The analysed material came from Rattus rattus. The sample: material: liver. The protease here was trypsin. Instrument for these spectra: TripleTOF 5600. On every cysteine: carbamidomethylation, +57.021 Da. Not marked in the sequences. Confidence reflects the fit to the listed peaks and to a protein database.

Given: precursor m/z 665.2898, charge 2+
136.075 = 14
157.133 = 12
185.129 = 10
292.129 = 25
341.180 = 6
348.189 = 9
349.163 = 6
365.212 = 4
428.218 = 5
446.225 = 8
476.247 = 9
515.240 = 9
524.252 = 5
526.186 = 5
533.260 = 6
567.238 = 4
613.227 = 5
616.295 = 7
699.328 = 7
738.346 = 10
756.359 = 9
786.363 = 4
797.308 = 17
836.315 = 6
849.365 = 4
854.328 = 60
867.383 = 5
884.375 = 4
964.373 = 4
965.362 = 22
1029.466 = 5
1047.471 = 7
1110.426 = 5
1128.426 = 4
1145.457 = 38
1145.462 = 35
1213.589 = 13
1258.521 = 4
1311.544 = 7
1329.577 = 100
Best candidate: AIYQGPSS[+79.9663]PDKS
ID confidence: 0.80
Runners-up: AIYQGPS[+79.9663]SPDKS, 0.10; AIYQGPSSPDKS[+79.9663], 0.10
The fragments leave the site open.
Peak assignments for the leading candidate: Imm-Y 136.075 | a2+ 157.133 | b2+ 185.129 | internal YQ 292.129 | internal PDK 341.180 | b3+ 348.189 | y4-H2O+ 428.218 | y4+ 446.225 | b4+ 476.247 | y5-H3PO4+ 515.240 | y5+ 613.227 | precursor-H3PO4++ 616.295 | y7-H3PO4+ 699.328 | y8-H3PO4+ 756.359 | b8-H3PO4+ 786.363 | y7+ 797.308 | y8-H2O+ 836.315 | y8+ 854.328 | b9-NH3+ 964.373 | y9-NH3+ 965.362 | y10-H3PO4+ 1047.471 | y10-NH3+ 1128.426 | y10+ 1145.457 | y11+ 1258.521 | precursor+ 1329.577